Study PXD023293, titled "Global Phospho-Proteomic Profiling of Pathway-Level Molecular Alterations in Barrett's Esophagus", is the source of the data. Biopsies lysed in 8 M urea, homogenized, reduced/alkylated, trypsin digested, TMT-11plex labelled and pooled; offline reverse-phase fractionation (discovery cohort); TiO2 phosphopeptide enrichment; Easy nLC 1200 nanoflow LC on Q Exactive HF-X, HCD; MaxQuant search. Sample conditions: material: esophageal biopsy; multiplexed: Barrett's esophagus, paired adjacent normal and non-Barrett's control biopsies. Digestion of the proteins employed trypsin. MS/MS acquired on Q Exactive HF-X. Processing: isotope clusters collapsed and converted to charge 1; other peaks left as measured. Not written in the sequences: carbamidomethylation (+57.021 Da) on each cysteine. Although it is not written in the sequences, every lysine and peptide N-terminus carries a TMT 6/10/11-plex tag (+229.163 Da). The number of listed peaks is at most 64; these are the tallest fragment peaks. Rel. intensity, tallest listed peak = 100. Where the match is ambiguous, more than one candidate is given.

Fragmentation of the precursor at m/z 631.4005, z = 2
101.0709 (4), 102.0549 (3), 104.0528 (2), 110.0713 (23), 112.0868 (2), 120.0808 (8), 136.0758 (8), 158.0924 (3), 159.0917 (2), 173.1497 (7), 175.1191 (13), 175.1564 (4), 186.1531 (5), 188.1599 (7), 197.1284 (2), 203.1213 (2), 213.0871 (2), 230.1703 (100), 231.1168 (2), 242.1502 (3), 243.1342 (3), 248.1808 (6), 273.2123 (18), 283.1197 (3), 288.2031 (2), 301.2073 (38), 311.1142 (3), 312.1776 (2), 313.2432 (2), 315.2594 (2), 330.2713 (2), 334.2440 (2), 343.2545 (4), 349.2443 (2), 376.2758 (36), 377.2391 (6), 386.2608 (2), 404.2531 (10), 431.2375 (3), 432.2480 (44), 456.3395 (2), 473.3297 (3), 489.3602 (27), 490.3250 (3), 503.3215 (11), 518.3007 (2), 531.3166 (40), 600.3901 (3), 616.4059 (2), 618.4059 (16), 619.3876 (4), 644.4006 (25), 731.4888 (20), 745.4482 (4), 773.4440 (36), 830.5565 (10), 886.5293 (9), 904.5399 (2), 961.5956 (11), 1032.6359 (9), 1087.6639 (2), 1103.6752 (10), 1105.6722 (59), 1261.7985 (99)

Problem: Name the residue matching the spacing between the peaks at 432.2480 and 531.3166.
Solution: Gap of 99.0686 observed, consistent with residue mass 99.0684 for valine (V).

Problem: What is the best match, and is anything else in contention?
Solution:
1) AMVLELK | very strong

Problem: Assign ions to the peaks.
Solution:
376.2758	y1
489.3602	y2
618.4059	y3
731.4888	y4
830.5565	y5
961.5956	y6
301.2073	b1
432.2480	b2
531.3166	b3
644.4006	b4
773.4440	b5
886.5293	b6
600.3901	y3-H2O
273.2123	a1
404.2531	a2
503.3215	a3
616.4059	a4
745.4482	a5
1261.7985	precursor
203.1213	internal-MV-CO
231.1168	internal-MV
243.1342	internal-LE
102.0549	imm E
104.0528	imm M
230.1703	intact tag